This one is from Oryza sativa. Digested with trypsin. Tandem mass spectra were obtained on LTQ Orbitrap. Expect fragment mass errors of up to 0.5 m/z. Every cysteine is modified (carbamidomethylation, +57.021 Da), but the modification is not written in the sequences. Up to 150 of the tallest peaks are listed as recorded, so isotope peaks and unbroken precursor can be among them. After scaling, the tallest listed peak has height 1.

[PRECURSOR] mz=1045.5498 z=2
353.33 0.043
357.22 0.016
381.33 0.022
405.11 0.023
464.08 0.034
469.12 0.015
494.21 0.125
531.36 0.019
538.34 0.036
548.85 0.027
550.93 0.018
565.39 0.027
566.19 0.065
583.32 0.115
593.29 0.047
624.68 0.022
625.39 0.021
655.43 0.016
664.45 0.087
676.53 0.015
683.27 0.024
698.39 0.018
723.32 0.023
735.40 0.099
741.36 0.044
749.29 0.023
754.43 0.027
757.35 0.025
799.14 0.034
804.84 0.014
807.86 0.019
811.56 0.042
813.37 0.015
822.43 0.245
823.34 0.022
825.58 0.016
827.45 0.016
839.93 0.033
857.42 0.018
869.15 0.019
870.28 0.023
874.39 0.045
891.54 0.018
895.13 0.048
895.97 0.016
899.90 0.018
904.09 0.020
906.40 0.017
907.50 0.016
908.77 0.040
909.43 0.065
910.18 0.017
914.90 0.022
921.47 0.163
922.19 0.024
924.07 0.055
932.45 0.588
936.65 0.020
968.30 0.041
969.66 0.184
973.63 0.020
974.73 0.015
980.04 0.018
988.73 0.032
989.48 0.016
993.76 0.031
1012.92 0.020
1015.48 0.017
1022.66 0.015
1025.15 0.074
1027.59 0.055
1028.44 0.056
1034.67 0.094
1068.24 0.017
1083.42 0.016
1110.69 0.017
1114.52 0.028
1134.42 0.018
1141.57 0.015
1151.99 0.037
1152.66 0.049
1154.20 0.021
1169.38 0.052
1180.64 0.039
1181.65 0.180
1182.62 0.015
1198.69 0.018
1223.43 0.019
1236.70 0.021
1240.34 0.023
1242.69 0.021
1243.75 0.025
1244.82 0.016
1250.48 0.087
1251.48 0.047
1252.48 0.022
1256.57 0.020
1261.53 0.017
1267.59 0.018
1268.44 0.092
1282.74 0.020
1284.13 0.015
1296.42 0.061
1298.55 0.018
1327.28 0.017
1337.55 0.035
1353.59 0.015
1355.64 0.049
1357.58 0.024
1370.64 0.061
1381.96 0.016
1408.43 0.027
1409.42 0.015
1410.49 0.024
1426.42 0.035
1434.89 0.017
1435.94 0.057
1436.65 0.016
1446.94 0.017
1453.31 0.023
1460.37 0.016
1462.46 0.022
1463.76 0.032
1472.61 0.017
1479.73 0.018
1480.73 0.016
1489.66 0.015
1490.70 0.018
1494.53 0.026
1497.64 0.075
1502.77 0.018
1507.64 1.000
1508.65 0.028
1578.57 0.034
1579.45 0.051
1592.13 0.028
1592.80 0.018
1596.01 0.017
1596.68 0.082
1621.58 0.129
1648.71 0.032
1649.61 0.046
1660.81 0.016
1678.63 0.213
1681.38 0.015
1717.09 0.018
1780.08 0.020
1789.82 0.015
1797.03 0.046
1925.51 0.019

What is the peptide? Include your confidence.
LIGQGNPNDFLVSAAVAEFK (prob. 99%)

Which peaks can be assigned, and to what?
494.21 (y4), 593.29 (y5), 664.45 (y6), 735.40 (y7), 822.43 (y8), 921.47 (y9), 1034.67 (y10), 1181.65 (y11), 1507.64 (y14), 754.43 (y14 2+), 1621.58 (y15), 811.56 (y15 2+), 1678.63 (y16), 839.93 (y16 2+), 932.45 (y18 2+), 583.32 (b6), 909.43 (b9), 1268.44 (b12), 1355.64 (b13), 1497.64 (b15), 1596.68 (b16), 1797.03 (b18), 405.11 (y3-H2O), 565.39 (b6-H2O), 566.19 (b6-NH3), 1152.66 (b11-NH3), 1250.48 (b12-H2O), 1337.55 (b13-H2O), 1028.44 (a10), 823.34 (y8 isotope), 1182.62 (y11 isotope), 1508.65 (y14 isotope)

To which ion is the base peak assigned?
m/z 1507.64 is y14: the last 14 residues (PNDFLVSAAVAEFK), charge 1+.

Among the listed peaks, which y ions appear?
y4, y5, y6, y7, y8, y9, y10, y11, y14, y15, y16 and y18.

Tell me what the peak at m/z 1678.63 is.
m/z 1678.63 is y16: the last 16 residues (GNPNDFLVSAAVAEFK), charge 1+.